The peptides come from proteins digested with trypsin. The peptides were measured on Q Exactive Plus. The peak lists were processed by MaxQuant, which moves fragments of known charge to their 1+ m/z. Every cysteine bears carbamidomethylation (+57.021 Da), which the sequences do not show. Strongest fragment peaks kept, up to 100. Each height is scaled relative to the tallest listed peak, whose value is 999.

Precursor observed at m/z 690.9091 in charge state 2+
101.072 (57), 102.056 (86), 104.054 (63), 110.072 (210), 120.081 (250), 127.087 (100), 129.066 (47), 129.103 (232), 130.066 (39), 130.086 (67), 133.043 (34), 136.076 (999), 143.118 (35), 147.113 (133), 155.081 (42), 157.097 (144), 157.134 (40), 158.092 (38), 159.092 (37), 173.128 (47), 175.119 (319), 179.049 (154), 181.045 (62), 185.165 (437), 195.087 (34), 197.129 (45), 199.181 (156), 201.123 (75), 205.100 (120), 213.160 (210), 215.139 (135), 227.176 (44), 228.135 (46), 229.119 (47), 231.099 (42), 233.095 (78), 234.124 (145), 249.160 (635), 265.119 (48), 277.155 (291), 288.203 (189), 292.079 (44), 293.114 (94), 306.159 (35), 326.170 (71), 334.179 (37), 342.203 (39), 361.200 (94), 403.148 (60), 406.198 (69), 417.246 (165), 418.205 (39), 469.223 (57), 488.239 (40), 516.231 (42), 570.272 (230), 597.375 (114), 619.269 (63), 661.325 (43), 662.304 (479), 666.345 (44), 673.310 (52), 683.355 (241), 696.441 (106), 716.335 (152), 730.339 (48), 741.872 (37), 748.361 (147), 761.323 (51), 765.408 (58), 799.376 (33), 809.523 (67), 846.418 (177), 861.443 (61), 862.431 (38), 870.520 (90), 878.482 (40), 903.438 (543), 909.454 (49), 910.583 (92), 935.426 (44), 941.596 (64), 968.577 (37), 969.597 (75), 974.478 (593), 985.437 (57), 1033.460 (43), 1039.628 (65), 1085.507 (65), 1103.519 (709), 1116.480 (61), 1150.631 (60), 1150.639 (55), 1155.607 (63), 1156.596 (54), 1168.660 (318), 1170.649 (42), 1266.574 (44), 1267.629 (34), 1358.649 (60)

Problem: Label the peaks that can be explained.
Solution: 147.113: y(1) +K; 597.375: y(5); 696.441: y(6) +V; 809.523: y(7) +L; 910.583: y(8) +T; 1168.660: y(10) +EE; 213.160: b(2) +IV; 342.203: b(3) +E; 129.103: y(1)-H2O; 130.086: y(1)-NH3; 1150.639: y(10)-H2O; 185.165: a(2); 102.056: E immonium; 110.072: H immonium

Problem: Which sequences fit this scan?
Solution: IVEETLVSHLLK [99%]